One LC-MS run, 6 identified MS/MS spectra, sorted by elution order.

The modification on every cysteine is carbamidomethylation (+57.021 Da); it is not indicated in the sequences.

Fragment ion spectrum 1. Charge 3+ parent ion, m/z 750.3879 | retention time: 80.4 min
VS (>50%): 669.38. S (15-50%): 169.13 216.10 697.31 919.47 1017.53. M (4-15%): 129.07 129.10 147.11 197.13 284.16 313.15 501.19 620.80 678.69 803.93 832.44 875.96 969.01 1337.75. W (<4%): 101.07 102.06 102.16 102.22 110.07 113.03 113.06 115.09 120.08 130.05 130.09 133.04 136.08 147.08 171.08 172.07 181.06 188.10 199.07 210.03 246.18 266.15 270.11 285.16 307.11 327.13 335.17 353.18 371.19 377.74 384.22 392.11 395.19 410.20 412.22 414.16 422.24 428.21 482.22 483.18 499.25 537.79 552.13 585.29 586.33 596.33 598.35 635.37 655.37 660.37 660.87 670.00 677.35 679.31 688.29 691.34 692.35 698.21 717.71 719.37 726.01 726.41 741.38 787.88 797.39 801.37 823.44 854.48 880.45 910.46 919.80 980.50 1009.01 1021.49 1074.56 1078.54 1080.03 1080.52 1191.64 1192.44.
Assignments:
internal AG-CO	101.07
internal AG	129.07
y1-H2O	129.10
y1-NH3	130.09
y1	147.11
internal PV-CO	169.13
a2	188.10
internal PV	197.13
b2-NH3	199.07
b2	216.10
y2	246.18
internal PVS-H2O	266.15
internal PGD	270.11
internal PVS	284.16
a3	285.16
b3	313.15
internal GPGD	327.13
internal PPSA	353.18
internal PVSS	371.19
a4	384.22
b4-NH3	395.19
b4	412.22
internal PVSSG	428.21
b5-NH3	482.22
b5	499.25
y6	598.35
y7	655.37
y14-H2O++	660.37
y14-NH3++	660.87
y14++	669.38
y22+++	678.69
y8	726.41
y17++	803.93
y18-H2O++	823.44
y18++	832.44
y19++	875.96
y20++	919.47
y21++	969.01
y22-NH3++	1009.01
y22++	1017.53
y23++	1074.56
y14	1337.75
Rank 1: TNPVSSGPGDPRSLGTAGPPSAVK (confidence 0.99)
Molecular formula: C95H157N29O34; Precursor error: -1.3 ppm; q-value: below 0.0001; From protein: G protein-regulated inducer of neurite outgrowth 1 (GPRIN1, Q7Z2K8); Measured neutral mass: 2248.142 Da; Residues whose order the peaks leave open: P8-D10, P11-T16, P19-A22

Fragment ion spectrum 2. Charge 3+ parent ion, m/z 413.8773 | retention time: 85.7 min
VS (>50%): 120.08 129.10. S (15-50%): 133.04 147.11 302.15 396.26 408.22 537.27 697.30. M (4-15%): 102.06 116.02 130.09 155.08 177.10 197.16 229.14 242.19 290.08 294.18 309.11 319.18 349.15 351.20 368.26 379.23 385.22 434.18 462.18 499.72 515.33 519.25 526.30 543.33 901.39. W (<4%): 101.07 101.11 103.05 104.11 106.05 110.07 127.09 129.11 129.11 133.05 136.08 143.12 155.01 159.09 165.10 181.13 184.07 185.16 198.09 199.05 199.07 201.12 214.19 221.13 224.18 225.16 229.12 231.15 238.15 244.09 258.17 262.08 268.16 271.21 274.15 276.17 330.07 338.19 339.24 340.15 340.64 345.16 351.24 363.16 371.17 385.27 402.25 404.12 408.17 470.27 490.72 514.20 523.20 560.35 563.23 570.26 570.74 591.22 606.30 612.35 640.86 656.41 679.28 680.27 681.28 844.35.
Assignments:
a1	101.11
immonium E	102.06
immonium F	120.08
internal PG-CO	127.09
y1-H2O	129.10
y1-NH3	130.09
immonium C(cam)	133.04
y1	147.11
internal PG	155.08
a2	214.19
b2-H2O	224.18
b2-NH3	225.16
b2	242.19
internal EGG	244.09
internal CE-CO	262.08
internal IPG	268.16
y2-H2O	276.17
internal CE	290.08
y2	294.18
internal PGF	302.15
b3	339.24
y6-H2O++	340.15
y6-NH3++	340.64
y6++	349.15
y3	351.20
a4	368.26
b4-NH3	379.23
b4	396.26
internal CEGG	404.12
y4	408.22
internal PGFC	462.18
y9-H2O++	490.72
y9++	499.72
a5	515.33
y5-H2O	519.25
b5-NH3	526.30
y5	537.27
b5	543.33
internal PGFCE	591.22
y6-H2O	679.28
y6-NH3	680.27
y6	697.30
y8	901.39
Rank 1: KIPGFCEGGFK (confidence 0.99)
Molecular formula: C57H86N14O15S; Precursor error: -1.4 ppm; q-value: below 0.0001; From protein: Serine incorporator 3 (SERINC3, Q13530); Measured neutral mass: 1238.610 Da; Residues whose order the peaks leave open: K1-I2

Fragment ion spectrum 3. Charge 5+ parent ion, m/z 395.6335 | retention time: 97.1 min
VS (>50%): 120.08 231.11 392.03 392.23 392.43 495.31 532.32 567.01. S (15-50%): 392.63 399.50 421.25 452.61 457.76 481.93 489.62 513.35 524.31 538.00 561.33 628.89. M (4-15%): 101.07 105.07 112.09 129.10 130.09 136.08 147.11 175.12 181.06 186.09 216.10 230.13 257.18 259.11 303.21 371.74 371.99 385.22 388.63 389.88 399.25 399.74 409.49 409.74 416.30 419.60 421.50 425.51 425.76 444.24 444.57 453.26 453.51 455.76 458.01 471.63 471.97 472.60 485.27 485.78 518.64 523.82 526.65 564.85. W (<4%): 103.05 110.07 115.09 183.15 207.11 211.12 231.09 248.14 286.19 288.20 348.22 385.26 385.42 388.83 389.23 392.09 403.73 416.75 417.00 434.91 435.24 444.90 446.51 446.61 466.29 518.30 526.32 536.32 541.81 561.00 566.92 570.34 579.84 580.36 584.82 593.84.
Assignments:
a1	101.07
immonium R-NH3	112.09
immonium F	120.08
y1-H2O	129.10
y1-NH3	130.09
immonium Y	136.08
y1	147.11
internal SQ	216.10
a2	248.14
y4++	257.18
b2-NH3	259.11
y2-NH3	286.19
y2	303.21
prec-H2O^5	392.03
prec-NH3^5	392.23
prec-NH3^5 13C	392.43
prec-NH3^5 13C2	392.63
y3	416.30
y10+++	419.60
y11+++	471.63
y11+++ 13C	471.97
y12+++	495.31
y4	513.35
y8++	523.82
y13+++	538.00
y14+++	567.01
b10-NH3++	584.82
y10++	628.89
Rank 1: QFSQARPLTRYLPIRK (confidence 0.99)
Molecular formula: C90H148N28O22; Precursor error: -0.6 ppm; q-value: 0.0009; From protein: Pleckstrin homology-like domain family B member 1 (PHLDB1, Q86UU1); Measured neutral mass: 1973.131 Da; Residues whose order the peaks leave open: Q1-F2, P7-L8, T9-L12

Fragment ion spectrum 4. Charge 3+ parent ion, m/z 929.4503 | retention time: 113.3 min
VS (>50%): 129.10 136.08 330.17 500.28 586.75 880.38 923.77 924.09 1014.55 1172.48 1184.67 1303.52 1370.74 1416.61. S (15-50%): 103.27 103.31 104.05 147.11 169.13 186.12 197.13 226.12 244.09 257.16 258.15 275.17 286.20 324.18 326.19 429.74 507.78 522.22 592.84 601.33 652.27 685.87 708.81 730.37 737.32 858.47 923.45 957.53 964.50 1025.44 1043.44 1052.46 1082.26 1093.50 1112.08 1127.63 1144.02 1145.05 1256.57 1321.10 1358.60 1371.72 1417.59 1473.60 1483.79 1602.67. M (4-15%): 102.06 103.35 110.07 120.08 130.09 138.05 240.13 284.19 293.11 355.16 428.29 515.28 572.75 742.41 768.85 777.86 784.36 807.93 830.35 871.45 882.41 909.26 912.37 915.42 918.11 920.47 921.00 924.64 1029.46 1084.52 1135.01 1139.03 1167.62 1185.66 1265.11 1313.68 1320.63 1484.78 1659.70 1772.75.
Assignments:
immonium E	102.06
immonium M	104.05
y1-H2O	129.10
y1-NH3	130.09
immonium Y	136.08
y1	147.11
internal PQ	226.12
internal GEG	244.09
y2-H2O	257.16
y2-NH3	258.15
y2	275.17
internal YE	293.11
y7++	429.74
y4	500.28
y9++	507.78
b9++	522.22
b10++	586.75
y11++	592.84
y5	601.33
b11++	652.27
y13++	685.87
b12++	708.81
y6	730.37
b13++	737.32
y14++	742.41
y15++	807.93
b15++	830.35
y7	858.47
b8	880.38
b17++	915.42
prec-H2O+++	923.45
prec-NH3+++	923.77
y8	957.53
y9	1014.55
b9-H2O	1025.44
b9	1043.44
b20-H2O++	1084.52
b20++	1093.50
y10	1127.63
b21-H2O++	1135.01
b21++	1144.02
y11-NH3	1167.62
b10	1172.48
y11	1184.67
b23++	1256.57
y23++	1265.11
b11	1303.52
b24++	1320.63
y13	1370.74
b12	1416.61
y14	1483.79
b14	1602.67
b15	1659.70
b16	1772.75
Rank 1: RTGYESGEYEMLGEGLGVKETPQQK (confidence 0.99)
Molecular formula: C119H188N32O43S; Precursor error: +2.2 ppm; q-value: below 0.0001; From protein: Dynactin subunit 2 (DCTN2, Q13561); Measured neutral mass: 2785.329 Da; Residues whose order the peaks leave open: R1-T2, G3-E8, P22-Q23

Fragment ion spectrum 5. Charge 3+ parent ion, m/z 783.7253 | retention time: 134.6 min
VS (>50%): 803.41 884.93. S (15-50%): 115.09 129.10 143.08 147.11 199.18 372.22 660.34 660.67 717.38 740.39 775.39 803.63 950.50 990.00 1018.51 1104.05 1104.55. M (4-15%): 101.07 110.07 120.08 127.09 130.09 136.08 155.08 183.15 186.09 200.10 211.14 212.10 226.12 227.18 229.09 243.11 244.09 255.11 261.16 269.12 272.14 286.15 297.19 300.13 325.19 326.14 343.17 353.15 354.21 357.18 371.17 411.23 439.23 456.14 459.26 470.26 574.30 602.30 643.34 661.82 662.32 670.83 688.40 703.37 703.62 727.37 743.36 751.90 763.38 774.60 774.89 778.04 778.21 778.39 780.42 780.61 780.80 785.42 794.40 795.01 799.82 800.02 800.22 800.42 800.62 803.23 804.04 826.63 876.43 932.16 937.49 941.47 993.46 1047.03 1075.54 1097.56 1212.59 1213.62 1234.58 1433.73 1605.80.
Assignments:
immonium Q	101.07
a2	115.09
immonium F	120.08
internal GP-CO	127.09
y1-H2O	129.10
y1-NH3	130.09
immonium Y	136.08
b2	143.08
y1	147.11
internal GP	155.08
internal PL-CO	183.15
internal AGG	186.09
b3	200.10
internal PL	211.14
internal GGP	212.10
internal PQ	226.12
internal GGGG	229.09
internal AGGG	243.11
internal GGGP	269.12
a6	343.17
b6-H2O	353.15
y3-H2O	354.21
b6	371.17
y3	372.22
y4	459.26
y6	643.34
y13++	717.38
y7	740.39
y14++	774.89
prec-NH3+++	778.04
y15-H2O++	794.40
y15++	803.41
y16-NH3++	876.43
y16++	884.93
y17++	941.47
y18++	990.00
y19++	1018.51
y20++	1047.03
y21++	1075.54
y22++	1104.05
y22++ 13C	1104.55
y13	1433.73
y15	1605.80
Rank 1: AAGGGGPLYGDGYGFRLPPSSPQK (confidence 0.99)
Molecular formula: C106H157N29O32; Precursor error: -0.4 ppm; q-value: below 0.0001; From protein: SRC kinase signaling inhibitor 1 (SRCIN1, Q9C0H9); Measured neutral mass: 2348.154 Da; Residues whose order the peaks leave open: G12-L17, P19-S20, P22-Q23

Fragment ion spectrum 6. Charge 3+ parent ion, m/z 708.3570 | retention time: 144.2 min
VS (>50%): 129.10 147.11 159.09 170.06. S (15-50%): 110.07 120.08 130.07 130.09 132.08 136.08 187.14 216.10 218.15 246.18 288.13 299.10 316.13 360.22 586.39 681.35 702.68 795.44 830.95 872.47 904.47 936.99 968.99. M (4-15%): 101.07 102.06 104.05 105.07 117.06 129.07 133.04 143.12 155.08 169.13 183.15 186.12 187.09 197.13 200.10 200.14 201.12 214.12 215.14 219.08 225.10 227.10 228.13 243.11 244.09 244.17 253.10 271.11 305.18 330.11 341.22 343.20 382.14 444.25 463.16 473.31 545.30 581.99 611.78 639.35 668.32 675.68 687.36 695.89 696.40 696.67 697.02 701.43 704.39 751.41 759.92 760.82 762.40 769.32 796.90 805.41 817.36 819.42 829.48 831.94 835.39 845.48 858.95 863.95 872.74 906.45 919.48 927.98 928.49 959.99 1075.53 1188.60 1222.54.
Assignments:
immonium Q	101.07
immonium E	102.06
immonium M	104.05
y1-H2O	129.10
y1-NH3	130.09
immonium Y	136.08
y1	147.11
immonium W	159.09
internal NV-CO	186.12
internal AQ	200.10
internal LN-CO	200.14
internal NV	214.12
internal M[Oxidation]A	219.08
internal LN	228.13
internal QD	244.09
y2	246.18
a2	288.13
b2	316.13
internal LLN	341.22
y3-NH3	343.20
y3	360.22
b3	463.16
y4	473.31
y5	586.39
y11++	695.89
prec-NH3+++	702.68
y12-NH3++	751.41
y12++	759.92
b12-NH3++	760.82
y13++	795.44
b13-NH3++	817.36
y7	829.48
y14++	830.95
y15-CH4SO++	872.47
y15++	904.47
y16-CH4SO++	936.99
y16-H2O++	959.99
y16++	968.99
Rank 1: WEM[Oxidation]AAQLREYQDLLNVK (confidence 0.99)
Molecular formula: C94H147N25O29S; Precursor error: -1.2 ppm; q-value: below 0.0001; From protein: Neurofilament heavy polypeptide (NEFH, P12036); Measured neutral mass: 2122.049 Da; Residues whose order the peaks leave open: L7-Y10, Q11-D12

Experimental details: Derived from Homo sapiens. Sarkosyl-insoluble pellets dissolved in hexafluoroisopropanol, dried, reduced/alkylated in urea, digested with Lys-C then trypsin, desalted on C18/Poros R3 stage tips; label-free LC-MS/MS on Q Exactive Plus Orbitrap. The protease used was trypsin. Fragmentation was carried out by HCD.